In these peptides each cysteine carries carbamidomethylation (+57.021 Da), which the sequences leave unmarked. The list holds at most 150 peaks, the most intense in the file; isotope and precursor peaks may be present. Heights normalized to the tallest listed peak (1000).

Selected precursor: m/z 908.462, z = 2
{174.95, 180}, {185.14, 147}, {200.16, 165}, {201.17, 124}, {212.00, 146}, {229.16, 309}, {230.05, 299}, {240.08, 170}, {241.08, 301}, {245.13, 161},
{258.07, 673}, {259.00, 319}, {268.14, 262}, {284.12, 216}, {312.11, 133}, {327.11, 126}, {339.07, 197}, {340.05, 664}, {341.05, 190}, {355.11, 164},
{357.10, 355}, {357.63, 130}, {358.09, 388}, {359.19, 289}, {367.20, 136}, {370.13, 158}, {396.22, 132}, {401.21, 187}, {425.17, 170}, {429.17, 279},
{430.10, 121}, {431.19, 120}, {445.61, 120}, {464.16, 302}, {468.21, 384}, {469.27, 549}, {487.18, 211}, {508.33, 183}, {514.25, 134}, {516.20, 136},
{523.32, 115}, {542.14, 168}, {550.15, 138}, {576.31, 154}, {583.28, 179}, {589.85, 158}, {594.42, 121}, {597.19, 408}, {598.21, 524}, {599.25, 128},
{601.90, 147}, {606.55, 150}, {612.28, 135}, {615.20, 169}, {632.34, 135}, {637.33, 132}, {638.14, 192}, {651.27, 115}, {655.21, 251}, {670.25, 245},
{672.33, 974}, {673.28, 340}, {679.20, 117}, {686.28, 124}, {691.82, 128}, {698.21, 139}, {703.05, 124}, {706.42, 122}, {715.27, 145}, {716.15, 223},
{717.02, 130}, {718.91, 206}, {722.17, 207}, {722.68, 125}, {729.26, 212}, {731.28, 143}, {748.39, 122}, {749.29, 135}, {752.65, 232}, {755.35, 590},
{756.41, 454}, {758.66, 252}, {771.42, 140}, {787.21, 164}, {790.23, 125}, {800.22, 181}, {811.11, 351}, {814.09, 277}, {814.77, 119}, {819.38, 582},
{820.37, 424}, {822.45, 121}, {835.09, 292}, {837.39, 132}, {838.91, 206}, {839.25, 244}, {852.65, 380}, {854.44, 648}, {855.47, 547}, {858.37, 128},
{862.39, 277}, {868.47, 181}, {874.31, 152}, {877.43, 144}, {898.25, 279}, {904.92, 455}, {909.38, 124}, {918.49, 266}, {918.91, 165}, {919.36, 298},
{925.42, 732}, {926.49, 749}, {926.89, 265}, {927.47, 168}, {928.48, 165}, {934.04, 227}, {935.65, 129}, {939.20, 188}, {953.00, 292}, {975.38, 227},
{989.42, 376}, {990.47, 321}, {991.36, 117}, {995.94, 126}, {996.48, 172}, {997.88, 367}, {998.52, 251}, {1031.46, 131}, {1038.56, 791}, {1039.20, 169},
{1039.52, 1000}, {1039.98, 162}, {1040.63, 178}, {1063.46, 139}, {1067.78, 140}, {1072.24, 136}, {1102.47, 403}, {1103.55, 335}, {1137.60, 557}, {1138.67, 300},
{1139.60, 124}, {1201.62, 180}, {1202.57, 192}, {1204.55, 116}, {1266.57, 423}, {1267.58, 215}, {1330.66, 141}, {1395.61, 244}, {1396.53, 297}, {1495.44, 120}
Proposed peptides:
1. QEVEEVLAVM[Oxidation]PSIAER (99%)
Mods: oxidation on M10; Elemental formula: C77H130N20O28S; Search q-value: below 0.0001
Ion assignments:
* 174.95 = y1
* 672.33 = y6
* 819.38 = y7
* 918.49 = y8
* 989.42 = y9
* 1102.47 = y10
* 1201.62 = y11
* 1330.66 = y12
* 258.07 = b2
* 357.10 = b3
* 615.20 = b5
* 240.08 = b2-H2O
* 241.08 = b2-NH3
* 339.07 = b3-H2O
* 340.05 = b3-NH3
* 468.21 = b4-H2O
* 597.19 = b5-H2O
* 598.21 = b5-NH3
* 686.28 = a6
* 599.25 = b5-NH3 13C
* 673.28 = y6 13C
* 1103.55 = y10 13C

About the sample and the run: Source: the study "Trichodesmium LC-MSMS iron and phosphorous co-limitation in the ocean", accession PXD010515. The origin of the sample is Trichodesmium erythraeum IMS101. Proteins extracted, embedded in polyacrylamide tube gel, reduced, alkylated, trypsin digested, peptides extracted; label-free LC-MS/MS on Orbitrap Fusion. The digest was prepared with trypsin. Spectra were acquired on Orbitrap Fusion. Low-resolution MS/MS; allow 0.5 m/z on fragment masses.